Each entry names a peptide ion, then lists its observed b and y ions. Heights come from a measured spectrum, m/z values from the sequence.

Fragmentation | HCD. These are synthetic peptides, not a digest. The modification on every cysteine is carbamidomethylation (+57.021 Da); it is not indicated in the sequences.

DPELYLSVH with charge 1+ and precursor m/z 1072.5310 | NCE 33
156.077 74 y1
213.087 12 b2
255.145 22 y2
342.130 100 b3
342.177 46 y3
455.214 75 b4
455.261 18 y4
618.277 71 b5
731.361 32 b6
818.393 13 b7
860.451 1 y7
917.461 2 b8
957.504 21 y8

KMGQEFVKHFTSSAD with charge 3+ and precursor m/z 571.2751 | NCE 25
134.045 100 y1
205.082 57 y2
292.114 7 y3
574.265 14 b5
616.816 21 b10(2+)
667.340 29 b11(2+)
710.856 29 b12(2+)
721.334 7 b6
726.841 29 y13(2+)
754.372 71 b13(2+)
789.890 100 b14(2+)
792.362 57 y14(2+)

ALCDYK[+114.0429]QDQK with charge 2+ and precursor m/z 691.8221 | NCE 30
147.113 23 y1
185.128 40 b2
275.171 38 y2
345.159 22 b3
390.198 26 y3
460.186 15 b4
462.233 4 y6(2+)
518.257 43 y4
599.761 100 y8(2+)
623.249 5 b5
656.304 20 y9(2+)
760.395 54 y5
865.387 14 b6
923.458 59 y6
993.446 7 b7
1038.485 95 y7
1108.473 12 b8
1198.516 99 y8
1236.531 4 b9